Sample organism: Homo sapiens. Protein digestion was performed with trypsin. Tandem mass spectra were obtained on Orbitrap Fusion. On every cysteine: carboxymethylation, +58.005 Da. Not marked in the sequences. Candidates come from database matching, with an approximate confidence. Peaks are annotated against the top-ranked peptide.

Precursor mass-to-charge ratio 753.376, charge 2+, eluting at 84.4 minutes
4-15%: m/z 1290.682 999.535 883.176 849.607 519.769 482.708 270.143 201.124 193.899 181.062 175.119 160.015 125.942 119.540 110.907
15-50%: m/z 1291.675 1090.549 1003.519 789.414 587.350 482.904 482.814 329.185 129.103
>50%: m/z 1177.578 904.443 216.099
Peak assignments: y1 175.12, y5 587.35, y7 789.41, y8 904.44, y9 1003.52, y10 1090.55, y11 1177.58, y12 1290.68, b2 216.10, b3 329.19, internal IS 201.12
Sequence: SQISSVN[Deamidated]SDVEALR - 0.99
Modified residues: deamidation on N7; Formula: C61H104N18O26; Calculated monoisotopic mass: 1504.7369 Da; Share of listed intensity explained: 66%; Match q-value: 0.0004; Protein's organism: Homo sapiens; Measured neutral mass: 1504.737 Da; Order not fixed by the main ion series: S1-Q2, S8-D9, V10-L13